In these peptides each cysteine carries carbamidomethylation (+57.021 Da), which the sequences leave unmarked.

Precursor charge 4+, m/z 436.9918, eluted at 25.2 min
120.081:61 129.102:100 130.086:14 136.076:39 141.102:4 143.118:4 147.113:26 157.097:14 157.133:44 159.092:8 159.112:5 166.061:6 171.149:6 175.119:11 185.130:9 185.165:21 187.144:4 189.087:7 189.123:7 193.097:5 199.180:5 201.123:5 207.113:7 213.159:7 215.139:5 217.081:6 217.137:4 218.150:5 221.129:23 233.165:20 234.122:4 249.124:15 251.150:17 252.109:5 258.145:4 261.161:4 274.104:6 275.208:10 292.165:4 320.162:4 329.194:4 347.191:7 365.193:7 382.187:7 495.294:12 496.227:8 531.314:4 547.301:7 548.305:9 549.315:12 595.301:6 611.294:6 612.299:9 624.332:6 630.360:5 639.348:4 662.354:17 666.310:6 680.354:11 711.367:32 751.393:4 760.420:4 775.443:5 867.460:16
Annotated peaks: 147.113 y1 +K | 275.208 y2 +K | 495.294 y4 +GY | 624.332 y5 +E | 711.367 y6 +S | 867.460 y8 +GV | 185.130 b2 +AL | 549.315 b5 +IHN | 680.354 b6 +M | 129.102 y1-H2O | 130.086 y1-NH3 | 157.133 a2 | 274.104 int. SEG | 365.193 int. IHN | 136.076 imm. Y
Best hit: ALIHNMVVGVSEGYKK
Match probability: 0.99
Precursor error: +2.2 ppm | Intensity explained: 45% | Neutral mass: 1743.938 Da | Order taken from the database: A1-L2, I3-N5, G9-V10, G13-Y14

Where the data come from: Digestion protease: trypsin. The fragmentation method was HCD, and the measurements were made on Q Exactive HF.